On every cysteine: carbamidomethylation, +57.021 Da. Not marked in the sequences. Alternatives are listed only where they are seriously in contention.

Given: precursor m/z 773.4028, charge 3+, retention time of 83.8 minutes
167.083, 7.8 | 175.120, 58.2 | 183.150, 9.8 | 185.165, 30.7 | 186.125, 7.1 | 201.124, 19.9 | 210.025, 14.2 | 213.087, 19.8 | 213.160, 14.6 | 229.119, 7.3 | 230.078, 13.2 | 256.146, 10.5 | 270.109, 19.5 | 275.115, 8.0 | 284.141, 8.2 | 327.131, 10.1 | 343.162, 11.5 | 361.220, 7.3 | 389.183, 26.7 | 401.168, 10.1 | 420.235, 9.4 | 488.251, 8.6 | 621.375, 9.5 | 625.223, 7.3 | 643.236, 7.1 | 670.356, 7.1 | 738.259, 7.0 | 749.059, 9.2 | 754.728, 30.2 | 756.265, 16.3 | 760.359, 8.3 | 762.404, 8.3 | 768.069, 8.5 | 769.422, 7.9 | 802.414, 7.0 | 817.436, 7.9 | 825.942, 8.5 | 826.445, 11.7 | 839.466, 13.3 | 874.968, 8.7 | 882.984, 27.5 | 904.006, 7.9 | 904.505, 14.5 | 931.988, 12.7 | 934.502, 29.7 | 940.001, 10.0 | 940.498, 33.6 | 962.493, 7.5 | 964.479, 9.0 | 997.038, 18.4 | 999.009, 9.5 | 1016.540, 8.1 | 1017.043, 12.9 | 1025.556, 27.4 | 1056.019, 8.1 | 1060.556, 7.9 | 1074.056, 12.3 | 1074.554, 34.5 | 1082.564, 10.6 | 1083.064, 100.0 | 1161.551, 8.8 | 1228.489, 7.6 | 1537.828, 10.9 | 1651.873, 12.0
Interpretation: GPNGLDLNKLKN(-nh3)DIQPWQER - long shot; GPNGLDLNKLKNDIQPWQ(-nh3)ER - long shot; GPNGLDLNKLKNDIQ(-nh3)PWQER - long shot
The fragments leave the site open.
Peak assignments (first sequence): 175.120 (y1), 1537.828 (y12), 769.422 (y12(2+)), 1651.873 (y13), 826.445 (y13(2+)), 882.984 (y14(2+)), 940.498 (y15(2+)), 997.038 (y16(2+)), 1025.556 (y17(2+)), 1082.564 (y18(2+)), 802.414 (b15(2+)), 817.436 (y13-H2O(2+)), 931.988 (y15-NH3(2+)), 1016.540 (y17-H2O(2+)), 1017.043 (y17-NH3(2+)), 1074.056 (y18-NH3(2+)), 999.009 (b18-H2O(2+)), 343.162 (DLN internal)

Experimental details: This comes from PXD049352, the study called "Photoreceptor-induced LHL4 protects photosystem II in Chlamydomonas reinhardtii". The analysed material came from Chlamydomonas reinhardtii. Protease for the digest: trypsin. Acquired on Orbitrap Exploris 480.